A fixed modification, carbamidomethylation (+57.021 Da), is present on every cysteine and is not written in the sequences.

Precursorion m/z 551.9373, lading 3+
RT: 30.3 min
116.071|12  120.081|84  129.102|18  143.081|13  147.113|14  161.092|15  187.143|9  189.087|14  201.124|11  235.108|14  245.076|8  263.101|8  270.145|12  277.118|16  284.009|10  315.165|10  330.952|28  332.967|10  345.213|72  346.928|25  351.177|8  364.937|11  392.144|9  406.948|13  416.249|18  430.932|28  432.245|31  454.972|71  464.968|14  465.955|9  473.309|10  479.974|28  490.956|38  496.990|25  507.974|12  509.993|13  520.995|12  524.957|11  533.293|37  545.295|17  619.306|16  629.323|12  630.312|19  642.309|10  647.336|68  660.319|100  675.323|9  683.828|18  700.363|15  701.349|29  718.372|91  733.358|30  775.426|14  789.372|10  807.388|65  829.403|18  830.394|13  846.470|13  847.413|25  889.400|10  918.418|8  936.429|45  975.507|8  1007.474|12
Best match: KSTVEDFEANTSPTK (firm)
Elemental formula: C70H112N18O28
Calculated monoisotopic mass: 1652.7893 Da
Bonds covered: 10 of 14
Species: Homo sapiens
Residues the ladder does not order: K1-V4, P13-T14
Peak identities:
y(1)	147.11
y(3)	345.21
y(4)	432.25
y(5)	533.29
y(6)	647.34
y(7)	718.37
y(8)	847.41
b(4)	416.25
b(5)	545.30
b(6)	660.32
b(7)	807.39
b(8)	936.43
b(9)	1007.47
y(1)-18	129.10
y(2)-17^2	116.07
y(6)-18	629.32
y(6)-17	630.31
y(6)-18^2	315.17
y(7)-18	700.36
y(7)-17	701.35
y(7)-17^2	351.18
y(8)-18	829.40
y(8)-17	830.39
b(6)-18	642.31
b(7)-18	789.37
b(8)-18	918.42
ST-28 internal	161.09
ST internal	189.09
TV internal	201.12
DF-28 internal	235.11
ED internal	245.08
DF internal	263.10
FE internal	277.12
EDF internal	392.14
immonium F	120.08

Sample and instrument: organism=Homo sapiens. For digestion, trypsin was used. The experiment used HCD for fragmentation.